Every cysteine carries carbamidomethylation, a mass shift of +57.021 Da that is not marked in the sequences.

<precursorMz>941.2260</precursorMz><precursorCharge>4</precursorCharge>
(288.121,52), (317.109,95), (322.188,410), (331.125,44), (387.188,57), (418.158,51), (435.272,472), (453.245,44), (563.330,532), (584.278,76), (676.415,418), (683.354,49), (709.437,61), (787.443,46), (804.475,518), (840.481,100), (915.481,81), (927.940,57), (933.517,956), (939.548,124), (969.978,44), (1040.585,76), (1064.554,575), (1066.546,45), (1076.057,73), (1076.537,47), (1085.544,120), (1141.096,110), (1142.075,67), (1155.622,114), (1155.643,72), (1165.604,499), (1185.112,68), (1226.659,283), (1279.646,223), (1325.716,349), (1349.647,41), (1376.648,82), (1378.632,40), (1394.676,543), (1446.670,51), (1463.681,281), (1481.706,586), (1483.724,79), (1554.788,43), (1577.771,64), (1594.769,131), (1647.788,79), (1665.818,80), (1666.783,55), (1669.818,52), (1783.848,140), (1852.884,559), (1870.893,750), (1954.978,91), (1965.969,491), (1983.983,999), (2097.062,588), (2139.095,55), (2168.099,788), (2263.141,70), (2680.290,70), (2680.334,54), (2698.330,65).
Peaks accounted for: 322.188 = y2 | 435.272 = y3 | 563.330 = y4 | 676.415 = y5 | 804.475 = y6 | 933.517 = y7 | 1064.554 = y8 | 1165.604 = y9 | 1279.646 = y10 | 1394.676 = y11 | 1481.706 = y12 | 1665.818 = y14 | 1647.788 = y29++ | 709.437 = b6 | 840.481 = b7 | 939.548 = b8 | 1040.585 = b9 | 1155.622 = b10 | 1226.659 = b11 | 1325.716 = b12 | 1554.788 = b14 | 1669.818 = b15 | 1783.848 = b16 | 1870.893 = b17 | 1983.983 = b18 | 2097.062 = b19 | 2168.099 = b20 | 1141.096 = b21++ | 2698.330 = b25 | 787.443 = y6-NH3 | 1376.648 = y11-H2O | 1463.681 = y12-H2O | 1577.771 = y13-NH3 | 1852.884 = b17-H2O | 1965.969 = b18-H2O | 2680.334 = b25-H2O | 288.121 = int TDA | 317.109 = int DNS | 331.125 = int N[Deamidated]NT | 387.188 = int VTDA | 418.158 = int SN[Deamidated]NT | 453.245 = int PNQL | 683.354 = int PNQLMV
Proposed peptide: KKPNQLMVTDAVNDDNSIIALSN[Deamidated]NTMEQLQLFR
Confidence in the match: very strong
Alternatives: n/a
PTMs: deamidation on N23 | Elemental formula: C160H265N45O55S2 | Monoisotopic mass: 3760.8764 Da | Intensity explained: 90% | Bonds covered: 26 of 32 | Protein: CDC48 protein (SMACR_00109, A0A8S8ZNS3) | Location: 41-73 | Species: Sordaria macrospora | Observed mass: 3760.875 Da

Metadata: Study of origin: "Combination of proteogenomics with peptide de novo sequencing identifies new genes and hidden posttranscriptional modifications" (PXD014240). Source species: Sordaria macrospora. The sample: strain: R19027 (wild type); genotype: wild type; genome: PRJNA391581; material: mycelium; time: 7 days; medium: BMM liquid medium; method: trypsin digestion, pH 8. Enzymatic digestion was performed using trypsin.